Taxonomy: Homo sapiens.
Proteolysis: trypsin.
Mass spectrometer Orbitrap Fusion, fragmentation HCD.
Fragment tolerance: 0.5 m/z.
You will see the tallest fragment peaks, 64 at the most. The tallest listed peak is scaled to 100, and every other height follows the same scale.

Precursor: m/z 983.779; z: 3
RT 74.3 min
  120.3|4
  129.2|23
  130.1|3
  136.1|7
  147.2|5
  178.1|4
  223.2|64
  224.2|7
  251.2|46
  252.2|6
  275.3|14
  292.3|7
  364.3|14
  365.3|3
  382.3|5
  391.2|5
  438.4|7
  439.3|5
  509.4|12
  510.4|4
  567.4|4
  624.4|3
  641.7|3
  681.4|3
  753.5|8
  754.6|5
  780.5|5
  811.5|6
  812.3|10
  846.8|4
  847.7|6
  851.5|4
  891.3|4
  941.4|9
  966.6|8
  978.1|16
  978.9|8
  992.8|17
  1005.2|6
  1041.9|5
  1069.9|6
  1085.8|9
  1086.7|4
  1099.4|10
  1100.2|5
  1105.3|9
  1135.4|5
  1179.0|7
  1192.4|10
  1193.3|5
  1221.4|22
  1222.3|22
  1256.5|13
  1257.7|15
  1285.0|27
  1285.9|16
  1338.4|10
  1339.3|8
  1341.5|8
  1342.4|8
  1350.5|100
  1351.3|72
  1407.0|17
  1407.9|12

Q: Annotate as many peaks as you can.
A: y1 (147.2), y2 (275.3), y3 (438.4), y4 (509.4), y5 (624.4), y6 (753.5), y10 (1257.7), y15++ (992.8), y17++ (1085.8), y18++ (1135.4), y19++ (1192.4), y21++ (1285.0), y22++ (1350.5), y23++ (1407.0), b2 (251.2), b3 (382.3), b5 (567.4), b6 (681.4), b7 (780.5), b9 (966.6), b14++ (846.8), b18++ (1099.4), b20++ (1221.4), b22++ (1338.4), y1-H2O (129.2), b3-H2O (364.3), a2 (223.2), b21++ or y20++ (1256.5), prec-H2O+++ (978.1), Imm-Y (136.1), b3-H2O iso1 (365.3), y4 iso1 (510.4), y6 iso1 (754.6)

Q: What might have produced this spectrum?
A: HIMGQNVADYMRYLMEEDEDAYKK (prob. 99%)

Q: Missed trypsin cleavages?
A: 2 altogether: after R12 and K23.

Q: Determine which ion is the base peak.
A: You are looking at y22++ at m/z 1350.5, which corresponds to the last 22 residues (MGQNVADYMRYLMEEDEDAYKK), charge 2+.

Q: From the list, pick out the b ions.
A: b2, b3, b5, b6, b7, b9, b14, b18, b20 and b22.

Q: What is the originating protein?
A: Large ribosomal subunit protein uL18 (RPL5, P46777), residues 198 to 221.